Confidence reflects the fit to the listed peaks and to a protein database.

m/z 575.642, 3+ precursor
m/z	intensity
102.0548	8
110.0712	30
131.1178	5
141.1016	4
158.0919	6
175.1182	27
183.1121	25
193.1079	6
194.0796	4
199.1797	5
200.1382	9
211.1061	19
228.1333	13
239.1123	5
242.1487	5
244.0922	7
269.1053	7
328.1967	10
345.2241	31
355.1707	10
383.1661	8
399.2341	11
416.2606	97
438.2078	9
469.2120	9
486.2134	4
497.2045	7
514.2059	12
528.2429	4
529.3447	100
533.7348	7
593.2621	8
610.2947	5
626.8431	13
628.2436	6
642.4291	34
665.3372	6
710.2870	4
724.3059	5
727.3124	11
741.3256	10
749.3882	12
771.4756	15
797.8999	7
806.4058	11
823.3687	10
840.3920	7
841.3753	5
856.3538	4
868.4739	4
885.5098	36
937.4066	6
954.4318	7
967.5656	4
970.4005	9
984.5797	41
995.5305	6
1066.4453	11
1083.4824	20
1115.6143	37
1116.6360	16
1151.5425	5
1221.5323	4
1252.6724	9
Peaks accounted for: 175.1182 y1, 345.2241 y3, 416.2606 y4, 529.3447 y5, 642.4291 y6, 771.4756 y7, 885.5098 y8, 984.5797 y9, 1115.6143 y10, 1252.6724 y11, 626.8431 y11++, 749.3882 y14++, 806.4058 y15++, 228.1333 b2, 610.2947 b6, 741.3256 b7, 840.3920 b8, 954.4318 b9, 1083.4824 b10, 158.0919 y1-NH3, 328.1967 y3-NH3, 399.2341 y4-NH3, 868.4739 y8-NH3, 967.5656 y9-NH3, 797.8999 y15-NH3++, 211.1061 b2-NH3, 593.2621 b6-NH3, 724.3059 b7-NH3, 823.3687 b8-NH3, 937.4066 b9-NH3, 469.2120 b9-NH3++, 1066.4453 b10-NH3, 533.7348 b10-NH3++, 200.1382 a2, 239.1123 TH internal, 242.1487 IAG internal, 244.0922 NE internal, 269.1053 HM internal, 383.1661 GSTH internal, 102.0548 immonium E, 110.0712 immonium H
Matches:
1) LNGSTHMVNELIAGLR (very strong, 99%)
Formula: C73H125N23O23S; Share of listed intensity explained: 81%; Bond coverage: 12 of 15; Observed mass: 1723.904 Da; Order not fixed by the main ion series: G3-T5, G14-L15

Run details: Enzymatic digestion was performed using trypsin. Instrument for these spectra: Q Exactive HF.